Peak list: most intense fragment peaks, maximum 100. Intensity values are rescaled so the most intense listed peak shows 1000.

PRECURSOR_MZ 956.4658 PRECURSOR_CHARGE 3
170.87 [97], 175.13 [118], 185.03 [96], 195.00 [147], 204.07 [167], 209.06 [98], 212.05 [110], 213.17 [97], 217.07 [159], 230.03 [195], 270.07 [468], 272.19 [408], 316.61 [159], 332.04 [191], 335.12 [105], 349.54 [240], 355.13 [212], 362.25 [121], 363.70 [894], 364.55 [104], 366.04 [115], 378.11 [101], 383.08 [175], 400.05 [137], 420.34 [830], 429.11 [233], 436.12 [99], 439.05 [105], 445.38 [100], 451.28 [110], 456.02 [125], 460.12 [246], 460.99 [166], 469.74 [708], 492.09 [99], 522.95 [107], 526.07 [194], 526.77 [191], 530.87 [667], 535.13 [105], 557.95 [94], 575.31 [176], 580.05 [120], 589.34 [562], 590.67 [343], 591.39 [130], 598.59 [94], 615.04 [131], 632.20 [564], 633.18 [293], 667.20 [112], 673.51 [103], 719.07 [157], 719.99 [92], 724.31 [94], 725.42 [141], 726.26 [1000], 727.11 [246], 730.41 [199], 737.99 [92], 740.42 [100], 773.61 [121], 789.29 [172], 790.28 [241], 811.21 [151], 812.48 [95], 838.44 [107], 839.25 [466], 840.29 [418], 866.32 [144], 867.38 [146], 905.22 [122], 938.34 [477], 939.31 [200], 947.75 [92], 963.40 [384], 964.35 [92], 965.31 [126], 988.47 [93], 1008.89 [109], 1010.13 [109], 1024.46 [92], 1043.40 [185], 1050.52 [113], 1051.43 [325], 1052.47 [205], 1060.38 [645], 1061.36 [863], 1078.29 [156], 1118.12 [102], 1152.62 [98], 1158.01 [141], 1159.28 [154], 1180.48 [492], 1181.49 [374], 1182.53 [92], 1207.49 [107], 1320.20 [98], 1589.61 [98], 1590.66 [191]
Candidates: {"(tmt)-DDEHIVLEPGDLFPPFSPPPS(ph)PR": "98%"}
Explained intensity: 55% | Bonds covered: 14 of 22 | Protein match: Transmembrane protein 94 (TMEM94, Q12767) | Taxon: Homo sapiens | Neutral mass: 2866.376 Da | Order taken from the database: D1-D2, E3-H4, G10-D11, L12-P14, F16-P18
Ions assigned: 175.13 [y1], 272.19 [y2], 439.05 [y3], 633.18 [y5], 964.35 [y8], 1061.36 [y9], 1590.66 [y14], 965.31 [y17^2], 460.12 [b2], 726.26 [b4], 363.70 [b4^2], 839.25 [b5], 420.34 [b5^2], 938.34 [b6], 469.74 [b6^2], 1051.43 [b7], 1180.48 [b8], 590.67 [b8^2], 725.42 [b11^2], 1118.12 [b18^2], 535.13 [y5-H3PO4], 632.20 [y6-H3PO4], 866.32 [y8-H3PO4], 963.40 [y9-H3PO4], 1043.40 [y9-H2O], 530.87 [y10-H3PO4^2], 1207.49 [y11-H3PO4], 1060.38 [y10-H3PO4 or b17-H2O^2], 727.11 [b4+i], 939.31 [b6+i], 1052.47 [b7+i], 1181.49 [b8+i]

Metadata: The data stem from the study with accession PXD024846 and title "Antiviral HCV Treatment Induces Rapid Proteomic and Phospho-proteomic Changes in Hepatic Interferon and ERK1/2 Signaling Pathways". Organism of origin: Homo sapiens. The study asks how the liver proteome and phosphoproteome change when chronic hepatitis C is treated with direct-acting antivirals. Paired liver biopsies from 8 patients, taken before and immediately after treatment, were TMT-labelled and analysed for global proteins and phosphopeptides. Experimental condition: material: liver biopsy; clinical group: chronic hepatitis C virus infection; treatment: before and after direct-acting antiviral therapy mixed in TMT plex. Instrument used: Orbitrap Fusion. Low-resolution MS/MS; allow 0.5 m/z on fragment masses.